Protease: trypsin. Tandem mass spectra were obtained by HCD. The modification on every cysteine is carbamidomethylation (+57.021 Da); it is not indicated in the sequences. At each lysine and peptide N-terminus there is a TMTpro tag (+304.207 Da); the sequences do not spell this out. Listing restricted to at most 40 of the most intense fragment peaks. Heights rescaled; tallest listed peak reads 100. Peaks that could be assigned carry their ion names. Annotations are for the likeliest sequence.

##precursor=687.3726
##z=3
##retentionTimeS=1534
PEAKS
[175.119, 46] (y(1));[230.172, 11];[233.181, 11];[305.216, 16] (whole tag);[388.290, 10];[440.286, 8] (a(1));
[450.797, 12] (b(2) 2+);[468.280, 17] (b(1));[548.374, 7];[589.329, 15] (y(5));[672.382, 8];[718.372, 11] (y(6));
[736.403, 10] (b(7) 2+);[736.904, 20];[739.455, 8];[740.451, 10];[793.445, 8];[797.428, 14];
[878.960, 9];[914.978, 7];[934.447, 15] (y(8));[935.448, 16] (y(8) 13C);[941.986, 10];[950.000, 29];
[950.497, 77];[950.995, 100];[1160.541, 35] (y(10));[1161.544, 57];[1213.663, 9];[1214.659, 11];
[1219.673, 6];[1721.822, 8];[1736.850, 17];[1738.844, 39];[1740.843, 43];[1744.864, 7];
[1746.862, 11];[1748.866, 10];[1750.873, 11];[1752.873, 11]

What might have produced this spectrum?
YKPESEELTAER (0.90)

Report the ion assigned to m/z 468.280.
The ion b(1) accounts for m/z 468.280: the first residue (Y), charge 1+.

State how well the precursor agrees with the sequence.
A theoretical m/z of 687.3767 puts the error at -6.0 ppm.

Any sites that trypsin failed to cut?
No site was missed.

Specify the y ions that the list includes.
y1, y5, y6, y8 and y10.